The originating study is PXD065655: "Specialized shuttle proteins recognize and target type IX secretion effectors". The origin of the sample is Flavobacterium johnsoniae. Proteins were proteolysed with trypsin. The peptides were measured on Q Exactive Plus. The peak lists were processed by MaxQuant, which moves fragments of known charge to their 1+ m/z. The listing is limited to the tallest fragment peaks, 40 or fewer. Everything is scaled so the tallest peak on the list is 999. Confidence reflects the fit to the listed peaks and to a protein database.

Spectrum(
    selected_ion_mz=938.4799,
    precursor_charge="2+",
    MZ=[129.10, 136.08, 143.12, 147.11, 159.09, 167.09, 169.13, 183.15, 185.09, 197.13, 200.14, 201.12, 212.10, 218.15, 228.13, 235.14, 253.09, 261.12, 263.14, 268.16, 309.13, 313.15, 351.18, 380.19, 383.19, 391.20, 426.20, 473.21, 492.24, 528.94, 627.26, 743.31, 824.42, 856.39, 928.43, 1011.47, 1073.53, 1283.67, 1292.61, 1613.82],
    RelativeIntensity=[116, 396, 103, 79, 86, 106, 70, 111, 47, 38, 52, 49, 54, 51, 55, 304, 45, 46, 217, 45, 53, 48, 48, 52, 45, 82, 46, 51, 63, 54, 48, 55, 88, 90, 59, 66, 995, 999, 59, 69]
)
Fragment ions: 147.11 y1 +K | 218.15 y2 +A | 1073.53 y8 | 1283.67 y10 +PI | 1613.82 y14 | 263.14 b2 +YV | 391.20 b4 +AG | 492.24 b5 +T | 129.10 y1-H2O | 200.14 y2-H2O | 201.12 y2-NH3 | 235.14 a2 | 228.13 int. VAG | 743.31 int. PYD[+57.0215]FY | 856.39 int. PYD[+57.0215]FYL | 136.08 imm(Y)
Sequences that fit:
1) YVAGTTPIPYD[+57.0215]FYLAK: less likely
Observed mass: 1874.945 Da